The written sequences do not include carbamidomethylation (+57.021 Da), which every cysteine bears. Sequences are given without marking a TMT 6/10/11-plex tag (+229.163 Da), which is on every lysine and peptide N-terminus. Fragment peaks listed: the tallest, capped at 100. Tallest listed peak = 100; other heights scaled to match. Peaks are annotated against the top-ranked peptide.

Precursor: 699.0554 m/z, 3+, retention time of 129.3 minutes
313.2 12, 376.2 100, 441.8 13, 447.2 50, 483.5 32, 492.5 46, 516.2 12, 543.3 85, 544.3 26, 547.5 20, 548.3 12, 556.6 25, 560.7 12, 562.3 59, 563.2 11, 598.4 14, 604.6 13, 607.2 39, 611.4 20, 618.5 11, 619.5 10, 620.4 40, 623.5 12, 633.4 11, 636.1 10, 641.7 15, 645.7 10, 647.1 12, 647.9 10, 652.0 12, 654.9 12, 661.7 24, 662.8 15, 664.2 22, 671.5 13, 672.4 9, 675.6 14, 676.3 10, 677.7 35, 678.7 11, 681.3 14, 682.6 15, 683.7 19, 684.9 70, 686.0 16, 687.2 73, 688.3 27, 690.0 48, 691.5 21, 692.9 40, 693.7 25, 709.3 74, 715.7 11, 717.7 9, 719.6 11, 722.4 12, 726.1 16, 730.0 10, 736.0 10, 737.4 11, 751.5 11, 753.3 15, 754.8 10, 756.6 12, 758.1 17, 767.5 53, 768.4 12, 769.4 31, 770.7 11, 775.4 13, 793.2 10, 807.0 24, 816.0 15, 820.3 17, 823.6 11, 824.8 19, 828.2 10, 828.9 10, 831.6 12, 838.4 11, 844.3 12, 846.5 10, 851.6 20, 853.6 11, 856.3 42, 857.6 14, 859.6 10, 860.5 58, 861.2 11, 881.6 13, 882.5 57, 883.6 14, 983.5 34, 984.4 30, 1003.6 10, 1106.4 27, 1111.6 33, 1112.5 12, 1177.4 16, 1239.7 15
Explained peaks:
376.2 y1
447.2 y2
492.5 b7++
543.3 b3
544.3 b3 isotope
562.3 y3
563.2 y3 isotope
607.2 y8++
620.4 b9++
684.9 b10-H2O++
709.3 y4
767.5 b11++
769.4 b5
824.8 b12++
838.4 y5-H2O
856.3 y5
860.5 b13++
882.5 b6
883.6 b6 isotope
983.5 b7
984.4 y6
1111.6 b8
1239.7 b9
Call: LTVPELTQQM(ox)FDAK
Estimated probability: 99%
Mods: oxidation on M10; Mass error: +0.3 ppm; Neutral mass: 2094.144 Da; Termini: one end was not made by the enzyme; Order taken from the database: L1-V3, P4-E5

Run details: Species sampled: Homo sapiens. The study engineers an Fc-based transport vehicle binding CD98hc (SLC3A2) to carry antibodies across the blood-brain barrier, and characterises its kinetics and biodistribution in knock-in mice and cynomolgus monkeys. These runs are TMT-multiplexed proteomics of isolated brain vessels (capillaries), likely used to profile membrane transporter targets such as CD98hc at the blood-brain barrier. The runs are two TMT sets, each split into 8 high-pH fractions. Proteolysis: trypsin. The instrument in this experiment was Orbitrap Fusion; ions were fragmented by CID. Fragments were measured at unit resolution, so match them within 0.5 m/z.